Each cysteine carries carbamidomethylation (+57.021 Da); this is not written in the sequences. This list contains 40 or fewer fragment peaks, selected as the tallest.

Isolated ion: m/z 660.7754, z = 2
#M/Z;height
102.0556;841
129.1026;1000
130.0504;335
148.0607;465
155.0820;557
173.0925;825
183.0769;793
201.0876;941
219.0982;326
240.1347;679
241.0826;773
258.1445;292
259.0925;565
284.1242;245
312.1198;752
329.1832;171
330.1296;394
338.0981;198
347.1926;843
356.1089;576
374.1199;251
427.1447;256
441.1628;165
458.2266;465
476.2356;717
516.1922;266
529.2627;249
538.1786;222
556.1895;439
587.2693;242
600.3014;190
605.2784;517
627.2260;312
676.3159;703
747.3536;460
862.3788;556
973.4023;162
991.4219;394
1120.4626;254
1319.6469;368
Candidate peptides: {"EAEEDAAEEKAE": 0.99}
PTMs: none | Calculated monoisotopic mass: 1319.5365 Da | Error: -0.2 ppm | Intensity explained: 80% | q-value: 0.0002 | From protein: RanBD1 domain-containing protein (SMACR_01879, A0A8S8ZYP0) | Protein positions: 239-250 | Protein's organism: Sordaria macrospora | Neutral mass: 1319.536 Da | Residues the ladder does not order: E1-A2
Fragment matches: [(148.0607, "y1"), (219.0982, "y2"), (347.1926, "y3"), (476.2356, "y4"), (605.2784, "y5"), (676.3159, "y6"), (747.3536, "y7"), (862.3788, "y8"), (991.4219, "y9"), (1120.4626, "y10"), (201.0876, "b2"), (330.1296, "b3"), (130.0504, "y1-H2O"), (329.1832, "y3-H2O"), (458.2266, "y4-H2O"), (587.2693, "y5-H2O"), (183.0769, "b2-H2O"), (312.1198, "b3-H2O"), (441.1628, "b4-H2O"), (556.1895, "b5-H2O"), (627.2260, "b6-H2O"), (102.0556, "a1"), (173.0925, "a2"), (240.1347, "internal EK-H2O"), (241.0826, "internal EE-H2O"), (258.1445, "internal EK"), (259.0925, "internal EE"), (356.1089, "internal EED-H2O"), (374.1199, "internal EED")]

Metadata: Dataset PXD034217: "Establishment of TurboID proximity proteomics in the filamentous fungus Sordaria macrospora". The sample analysed here came from Sordaria macrospora. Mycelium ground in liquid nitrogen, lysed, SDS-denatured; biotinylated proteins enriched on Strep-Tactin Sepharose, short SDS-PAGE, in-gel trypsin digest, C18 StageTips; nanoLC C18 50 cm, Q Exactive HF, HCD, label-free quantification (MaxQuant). Recorded for this sample: material: mycelium; medium: Sordaria Westergaard's medium with 50 nM biotin and 40 mg/L arginine; time: 4 days growth; treatment: biotin boost 10 µM, 30 min; extract: biotin affinity purification (Strep-Tactin). The enzyme used for digestion was trypsin. MS/MS acquired on Q Exactive HF. The peak lists were processed by MaxQuant, which moves fragments of known charge to their 1+ m/z.